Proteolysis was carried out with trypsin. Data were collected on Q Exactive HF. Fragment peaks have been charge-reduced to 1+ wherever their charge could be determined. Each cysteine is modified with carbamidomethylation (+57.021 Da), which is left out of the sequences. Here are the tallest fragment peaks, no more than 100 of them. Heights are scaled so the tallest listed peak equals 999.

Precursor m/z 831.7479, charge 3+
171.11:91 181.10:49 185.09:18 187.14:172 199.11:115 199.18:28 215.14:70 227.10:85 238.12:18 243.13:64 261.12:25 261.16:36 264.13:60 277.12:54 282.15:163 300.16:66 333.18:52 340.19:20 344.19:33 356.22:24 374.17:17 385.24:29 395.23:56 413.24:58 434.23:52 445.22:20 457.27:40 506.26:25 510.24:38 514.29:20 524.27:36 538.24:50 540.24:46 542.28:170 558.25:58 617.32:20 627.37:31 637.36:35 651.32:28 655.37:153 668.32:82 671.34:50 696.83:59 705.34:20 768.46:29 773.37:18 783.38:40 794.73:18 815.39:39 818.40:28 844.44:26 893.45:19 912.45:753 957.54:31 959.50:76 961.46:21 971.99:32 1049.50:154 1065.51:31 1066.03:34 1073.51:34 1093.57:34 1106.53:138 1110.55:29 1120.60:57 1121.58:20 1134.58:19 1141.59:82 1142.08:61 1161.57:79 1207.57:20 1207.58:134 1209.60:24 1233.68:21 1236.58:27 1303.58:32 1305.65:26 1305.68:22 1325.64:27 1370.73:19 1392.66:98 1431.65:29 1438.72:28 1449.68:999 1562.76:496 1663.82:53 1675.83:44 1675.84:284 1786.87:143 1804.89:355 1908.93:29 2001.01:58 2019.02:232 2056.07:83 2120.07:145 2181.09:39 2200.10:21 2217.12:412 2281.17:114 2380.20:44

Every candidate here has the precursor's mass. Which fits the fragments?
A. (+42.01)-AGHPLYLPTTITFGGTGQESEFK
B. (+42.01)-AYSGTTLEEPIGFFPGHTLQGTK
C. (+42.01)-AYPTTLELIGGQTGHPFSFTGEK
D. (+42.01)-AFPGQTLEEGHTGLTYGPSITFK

(+42.01)-AYPTTLELIGGQTGHPFSFTGEK, candidate C.

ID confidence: 99%
What each peak is: y3 at 333.18, y4 at 434.23, y6 at 668.32, y7 at 815.39, y8 at 912.45, y9 at 1049.50, y10 at 1106.53, y11 at 1207.57, y13 at 1392.66, y13++ at 696.83, y14 at 1449.68, y15 at 1562.76, y16 at 1675.84, y17 at 1804.89, y18++ at 959.50, y19 at 2019.02, y20 at 2120.07, y21 at 2217.12, y22 at 2380.20, b2 at 277.12, b3 at 374.17, b7 at 818.40, y5-H2O++ at 282.15, y15-NH3++ at 773.37, y17-H2O at 1786.87, y19-H2O at 2001.01, b5-H2O at 558.25, b6-H2O at 671.34, int. IG at 171.11, int. PT-H2O at 181.10, int. TL-CO at 187.14, int. PT at 199.11, int. TL at 215.14, int. LE at 243.13, int. YP at 261.12, int. PTT at 300.16, int. LEL at 356.22, int. PTTL at 413.24, int. PTTLE at 542.28, int. PTTLEL at 655.37